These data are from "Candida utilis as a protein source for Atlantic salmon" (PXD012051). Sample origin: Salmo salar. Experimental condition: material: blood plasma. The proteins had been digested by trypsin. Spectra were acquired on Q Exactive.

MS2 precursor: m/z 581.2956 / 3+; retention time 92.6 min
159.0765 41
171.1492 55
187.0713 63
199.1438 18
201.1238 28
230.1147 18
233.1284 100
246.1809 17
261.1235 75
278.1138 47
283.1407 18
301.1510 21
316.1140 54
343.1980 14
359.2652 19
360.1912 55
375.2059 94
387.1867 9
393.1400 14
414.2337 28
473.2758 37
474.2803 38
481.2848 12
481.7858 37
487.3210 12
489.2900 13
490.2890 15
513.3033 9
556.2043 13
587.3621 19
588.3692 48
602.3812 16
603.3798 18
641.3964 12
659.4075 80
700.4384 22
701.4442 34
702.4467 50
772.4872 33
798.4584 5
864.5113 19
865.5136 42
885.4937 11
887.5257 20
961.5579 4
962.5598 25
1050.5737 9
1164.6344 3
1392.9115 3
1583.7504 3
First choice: GEEVYNYDIATQLVK [secure]
Modifications: none
Calculated mass: 1740.8570 Da
Cleavages seen: 11 of 14
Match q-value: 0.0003
Protein match: Hemopexin (hpxb, A0A1S3MVQ2)
Residues: 173-187
Taxon: Salmo salar
Ion assignments: 159.0765 a2, 187.0713 b2, 246.1809 y2, 283.1407 int. ATQ-H2O, 301.1510 int. ATQ, 316.1140 b3, 343.1980 int. TQL, 359.2652 y3, 393.1400 int. NYD, 414.2337 int. IATQ, 487.3210 y4, 556.2043 int. YNYD, 588.3692 y5, 641.3964 y6-H2O, 659.4075 y6, 772.4872 y7, 887.5257 y8, 1050.5737 y9, 1164.6344 y10